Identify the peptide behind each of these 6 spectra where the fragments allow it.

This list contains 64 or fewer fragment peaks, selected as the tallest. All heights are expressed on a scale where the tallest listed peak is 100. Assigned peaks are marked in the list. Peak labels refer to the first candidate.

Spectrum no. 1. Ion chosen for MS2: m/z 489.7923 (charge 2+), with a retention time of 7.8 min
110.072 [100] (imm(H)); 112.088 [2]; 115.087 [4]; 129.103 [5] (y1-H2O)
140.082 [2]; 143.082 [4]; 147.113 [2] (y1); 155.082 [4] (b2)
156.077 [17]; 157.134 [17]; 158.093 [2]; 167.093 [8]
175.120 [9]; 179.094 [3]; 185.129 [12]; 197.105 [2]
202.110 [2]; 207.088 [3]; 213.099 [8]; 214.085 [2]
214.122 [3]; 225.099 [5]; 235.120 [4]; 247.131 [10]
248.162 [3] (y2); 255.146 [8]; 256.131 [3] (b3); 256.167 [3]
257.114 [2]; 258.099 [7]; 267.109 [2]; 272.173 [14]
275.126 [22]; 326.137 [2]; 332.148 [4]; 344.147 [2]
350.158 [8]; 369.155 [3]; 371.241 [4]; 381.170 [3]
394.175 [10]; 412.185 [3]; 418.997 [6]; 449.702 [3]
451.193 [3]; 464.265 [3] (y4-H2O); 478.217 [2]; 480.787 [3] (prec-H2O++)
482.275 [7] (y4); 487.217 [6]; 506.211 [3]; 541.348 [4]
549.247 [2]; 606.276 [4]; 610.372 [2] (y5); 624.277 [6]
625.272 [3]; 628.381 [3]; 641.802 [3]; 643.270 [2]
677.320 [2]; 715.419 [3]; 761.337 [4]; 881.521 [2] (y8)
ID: PGTIKPHTK
Estimated probability: 0.85
Calculated monoisotopic mass: 977.5658 Da

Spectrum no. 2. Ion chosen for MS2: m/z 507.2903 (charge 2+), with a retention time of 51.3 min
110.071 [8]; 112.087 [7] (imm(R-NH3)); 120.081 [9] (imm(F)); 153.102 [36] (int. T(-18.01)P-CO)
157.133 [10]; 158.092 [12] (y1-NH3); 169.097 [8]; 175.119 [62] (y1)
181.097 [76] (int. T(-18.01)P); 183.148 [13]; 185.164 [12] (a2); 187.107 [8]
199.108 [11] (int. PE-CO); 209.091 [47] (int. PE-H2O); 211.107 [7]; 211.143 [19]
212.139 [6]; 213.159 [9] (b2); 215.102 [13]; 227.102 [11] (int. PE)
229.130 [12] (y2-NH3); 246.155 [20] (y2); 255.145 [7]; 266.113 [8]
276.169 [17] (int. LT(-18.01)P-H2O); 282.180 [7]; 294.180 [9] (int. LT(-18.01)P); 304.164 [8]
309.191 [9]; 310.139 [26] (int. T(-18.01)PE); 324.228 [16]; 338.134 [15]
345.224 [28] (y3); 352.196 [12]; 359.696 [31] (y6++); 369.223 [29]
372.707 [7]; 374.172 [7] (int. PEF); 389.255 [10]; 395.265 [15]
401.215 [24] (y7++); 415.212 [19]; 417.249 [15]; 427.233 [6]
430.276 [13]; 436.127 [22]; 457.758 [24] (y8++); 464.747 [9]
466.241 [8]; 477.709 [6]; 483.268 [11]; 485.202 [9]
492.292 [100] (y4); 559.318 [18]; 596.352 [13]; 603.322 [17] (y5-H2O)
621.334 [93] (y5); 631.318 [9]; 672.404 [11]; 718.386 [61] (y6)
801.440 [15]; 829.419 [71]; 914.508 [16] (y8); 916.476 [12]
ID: VLT(-18.01)PEFVAR
Estimated probability: 0.90
Calculated monoisotopic mass: 1012.5706 Da

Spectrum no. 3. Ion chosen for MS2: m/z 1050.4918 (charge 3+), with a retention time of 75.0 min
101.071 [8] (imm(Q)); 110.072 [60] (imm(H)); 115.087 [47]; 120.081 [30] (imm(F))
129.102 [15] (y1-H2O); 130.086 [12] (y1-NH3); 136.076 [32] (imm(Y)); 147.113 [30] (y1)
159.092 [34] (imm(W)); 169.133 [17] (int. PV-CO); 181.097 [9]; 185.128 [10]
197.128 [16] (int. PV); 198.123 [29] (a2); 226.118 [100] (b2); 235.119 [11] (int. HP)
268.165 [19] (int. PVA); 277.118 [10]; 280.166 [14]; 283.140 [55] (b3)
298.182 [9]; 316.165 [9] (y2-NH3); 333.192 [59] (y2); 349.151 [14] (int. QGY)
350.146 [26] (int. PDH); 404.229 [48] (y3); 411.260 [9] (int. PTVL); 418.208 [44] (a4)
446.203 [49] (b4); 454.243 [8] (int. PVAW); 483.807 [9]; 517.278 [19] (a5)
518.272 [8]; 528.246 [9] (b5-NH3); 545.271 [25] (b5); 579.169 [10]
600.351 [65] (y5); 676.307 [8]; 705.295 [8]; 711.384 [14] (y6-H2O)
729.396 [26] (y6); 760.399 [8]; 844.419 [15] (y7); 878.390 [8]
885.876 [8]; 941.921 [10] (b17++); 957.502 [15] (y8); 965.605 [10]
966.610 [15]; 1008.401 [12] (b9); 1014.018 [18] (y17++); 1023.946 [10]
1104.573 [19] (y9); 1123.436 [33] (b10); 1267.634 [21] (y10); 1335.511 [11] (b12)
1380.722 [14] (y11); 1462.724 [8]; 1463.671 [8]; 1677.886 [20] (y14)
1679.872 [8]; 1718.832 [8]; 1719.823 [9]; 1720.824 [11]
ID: PQGYVC(+57.02)STDDPDHPTVLYFLDEPVAWK
Estimated probability: 0.99
Calculated monoisotopic mass: 3148.4488 Da

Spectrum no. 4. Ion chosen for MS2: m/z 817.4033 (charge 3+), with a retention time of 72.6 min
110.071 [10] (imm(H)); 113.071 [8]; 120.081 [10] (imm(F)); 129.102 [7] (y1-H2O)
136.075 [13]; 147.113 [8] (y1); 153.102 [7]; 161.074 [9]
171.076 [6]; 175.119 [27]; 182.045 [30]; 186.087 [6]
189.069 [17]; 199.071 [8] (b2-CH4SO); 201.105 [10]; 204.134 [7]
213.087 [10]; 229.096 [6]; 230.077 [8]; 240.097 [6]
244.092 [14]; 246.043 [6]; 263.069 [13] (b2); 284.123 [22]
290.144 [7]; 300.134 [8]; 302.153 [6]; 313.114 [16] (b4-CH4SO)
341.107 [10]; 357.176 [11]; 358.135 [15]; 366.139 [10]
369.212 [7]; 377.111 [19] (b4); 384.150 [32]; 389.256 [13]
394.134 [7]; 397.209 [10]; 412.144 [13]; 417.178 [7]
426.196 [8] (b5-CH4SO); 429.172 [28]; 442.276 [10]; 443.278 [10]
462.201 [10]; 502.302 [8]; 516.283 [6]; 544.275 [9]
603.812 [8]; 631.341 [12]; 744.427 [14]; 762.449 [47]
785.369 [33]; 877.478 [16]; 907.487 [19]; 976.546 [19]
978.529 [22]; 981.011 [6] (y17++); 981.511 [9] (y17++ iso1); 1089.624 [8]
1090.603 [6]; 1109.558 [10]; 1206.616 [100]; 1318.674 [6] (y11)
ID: DM(+15.99)GGLPDALFVIDADHEH(+57.02)IAIK
Estimated probability: 0.15
Next best: DM(+15.99)GGLPDALFVIDADH(+57.02)EHIAIK - 0.15
Positional isomers that this scan does not fully resolve.

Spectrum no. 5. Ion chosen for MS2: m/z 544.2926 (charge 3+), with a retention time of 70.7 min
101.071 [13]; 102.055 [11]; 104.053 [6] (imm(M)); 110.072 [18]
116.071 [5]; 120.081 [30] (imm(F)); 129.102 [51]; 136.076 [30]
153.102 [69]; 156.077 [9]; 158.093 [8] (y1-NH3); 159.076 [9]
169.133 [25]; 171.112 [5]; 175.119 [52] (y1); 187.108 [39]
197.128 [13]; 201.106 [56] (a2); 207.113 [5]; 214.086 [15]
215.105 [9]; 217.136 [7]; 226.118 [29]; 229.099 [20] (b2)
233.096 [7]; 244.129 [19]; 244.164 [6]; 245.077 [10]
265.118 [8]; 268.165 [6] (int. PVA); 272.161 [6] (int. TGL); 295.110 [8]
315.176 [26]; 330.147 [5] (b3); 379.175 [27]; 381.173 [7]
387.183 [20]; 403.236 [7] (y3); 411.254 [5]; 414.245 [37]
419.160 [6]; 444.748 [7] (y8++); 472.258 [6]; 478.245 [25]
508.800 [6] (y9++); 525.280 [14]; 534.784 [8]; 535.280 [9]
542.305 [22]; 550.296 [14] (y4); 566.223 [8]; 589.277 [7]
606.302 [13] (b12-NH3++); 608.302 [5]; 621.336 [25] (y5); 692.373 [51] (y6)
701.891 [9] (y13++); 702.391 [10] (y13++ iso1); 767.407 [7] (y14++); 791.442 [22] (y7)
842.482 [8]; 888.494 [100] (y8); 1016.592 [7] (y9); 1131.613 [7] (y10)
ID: PMTGLDKPVAAFLDR
Estimated probability: 0.99
Calculated monoisotopic mass: 1629.8549 Da

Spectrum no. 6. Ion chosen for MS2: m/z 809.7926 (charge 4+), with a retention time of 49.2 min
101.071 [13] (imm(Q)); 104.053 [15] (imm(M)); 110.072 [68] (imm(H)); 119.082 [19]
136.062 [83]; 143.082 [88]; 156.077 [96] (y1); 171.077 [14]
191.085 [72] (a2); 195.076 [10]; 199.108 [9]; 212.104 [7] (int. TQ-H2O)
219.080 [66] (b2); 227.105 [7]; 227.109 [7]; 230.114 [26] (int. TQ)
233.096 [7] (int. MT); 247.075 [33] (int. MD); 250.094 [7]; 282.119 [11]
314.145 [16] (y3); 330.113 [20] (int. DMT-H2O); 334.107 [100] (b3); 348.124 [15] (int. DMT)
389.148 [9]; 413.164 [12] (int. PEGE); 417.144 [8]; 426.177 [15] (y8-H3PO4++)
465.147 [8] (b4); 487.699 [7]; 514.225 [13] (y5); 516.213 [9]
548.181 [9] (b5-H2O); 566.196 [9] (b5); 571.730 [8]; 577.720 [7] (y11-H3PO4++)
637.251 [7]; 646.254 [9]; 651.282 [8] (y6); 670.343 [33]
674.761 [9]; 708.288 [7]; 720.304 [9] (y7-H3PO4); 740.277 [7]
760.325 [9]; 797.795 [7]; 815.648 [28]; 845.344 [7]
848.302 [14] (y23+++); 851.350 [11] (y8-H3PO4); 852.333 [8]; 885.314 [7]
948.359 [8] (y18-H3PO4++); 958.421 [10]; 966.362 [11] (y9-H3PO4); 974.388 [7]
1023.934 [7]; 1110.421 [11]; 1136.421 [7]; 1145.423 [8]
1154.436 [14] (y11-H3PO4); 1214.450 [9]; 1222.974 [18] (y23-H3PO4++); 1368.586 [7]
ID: SMDMTQPEGEHSAHEGMEGMDMS(+79.97)HAESAH
Estimated probability: 0.98
Calculated monoisotopic mass: 3235.1447 Da

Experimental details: Digestion was done with trypsin. Instrument: Q Exactive HF; fragmentation: HCD.